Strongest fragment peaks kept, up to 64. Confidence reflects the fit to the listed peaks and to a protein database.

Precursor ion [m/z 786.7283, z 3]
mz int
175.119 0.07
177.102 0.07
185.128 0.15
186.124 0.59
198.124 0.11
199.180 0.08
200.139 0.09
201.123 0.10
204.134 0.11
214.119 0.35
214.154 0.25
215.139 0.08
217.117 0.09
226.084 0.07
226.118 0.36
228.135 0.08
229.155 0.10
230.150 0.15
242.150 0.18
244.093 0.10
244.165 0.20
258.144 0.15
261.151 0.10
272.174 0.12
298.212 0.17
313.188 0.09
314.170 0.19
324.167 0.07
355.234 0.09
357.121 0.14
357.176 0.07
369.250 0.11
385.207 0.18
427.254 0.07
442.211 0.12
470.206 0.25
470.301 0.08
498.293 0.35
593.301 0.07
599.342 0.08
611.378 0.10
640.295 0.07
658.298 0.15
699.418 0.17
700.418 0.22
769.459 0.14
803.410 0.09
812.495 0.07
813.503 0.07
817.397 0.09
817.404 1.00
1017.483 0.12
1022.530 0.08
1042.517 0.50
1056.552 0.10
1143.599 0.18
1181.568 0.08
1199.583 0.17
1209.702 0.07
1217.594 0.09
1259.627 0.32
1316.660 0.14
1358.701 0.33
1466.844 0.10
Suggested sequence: ENFYNIHVSLVPQPSATGEQK
How sure: very likely
Other candidates: none found
PTMs: none | Matched intensity: 24% | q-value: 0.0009 | From protein: CTP synthase 2 (Ctps2, P70303) | Location: 173-193
Peak labels: 817.404 y8 | 1042.517 y10 | 1199.583 b10-H2O | 258.144 y2-NH3 | 1316.660 b11 | 1017.483 b8 | 244.093 b2 | 1217.594 b10 | 324.167 internal HVS | 226.084 b2-H2O | 357.176 internal PSAT

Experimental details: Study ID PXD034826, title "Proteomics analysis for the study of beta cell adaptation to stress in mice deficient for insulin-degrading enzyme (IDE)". Species: Mus musculus. The sample: strain: NOD; material: pancreatic islets. The proteins were cleaved with trypsin. Run on timsTOF. Note that fragments of known charge are reported as if singly charged.